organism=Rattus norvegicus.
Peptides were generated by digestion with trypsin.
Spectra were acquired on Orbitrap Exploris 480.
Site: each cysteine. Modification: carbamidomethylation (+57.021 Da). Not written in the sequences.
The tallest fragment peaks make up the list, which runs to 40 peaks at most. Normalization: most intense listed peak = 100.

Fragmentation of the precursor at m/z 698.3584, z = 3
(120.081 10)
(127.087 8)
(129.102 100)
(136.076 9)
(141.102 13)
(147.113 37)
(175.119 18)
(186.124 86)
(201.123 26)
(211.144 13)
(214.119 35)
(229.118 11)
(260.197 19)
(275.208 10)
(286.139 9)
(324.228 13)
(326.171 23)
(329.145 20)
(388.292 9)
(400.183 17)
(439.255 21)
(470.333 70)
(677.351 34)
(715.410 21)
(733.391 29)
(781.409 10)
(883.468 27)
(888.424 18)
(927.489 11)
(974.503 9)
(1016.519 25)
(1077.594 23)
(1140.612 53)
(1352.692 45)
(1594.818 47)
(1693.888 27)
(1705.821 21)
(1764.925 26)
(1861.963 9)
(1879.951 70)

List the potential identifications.
NVDAVEIPDGRPDSGVPSLR, confident

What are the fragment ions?
  175.119 y(1)
  186.124 a(2)
  201.123 int SL
  211.144 int IP
  214.119 b(2)
  229.118 int VE
  286.139 int VDA
  326.171 int IPD
  329.145 b(3)
  400.183 b(4)
  439.255 int VEIP
  715.410 y(7)
  733.391 y(14)^2+
  927.489 y(9)
  1140.612 y(11)
  1352.692 y(13)
  1594.818 y(15)
  1693.888 y(16)
  1764.925 y(17)
  1879.951 y(18)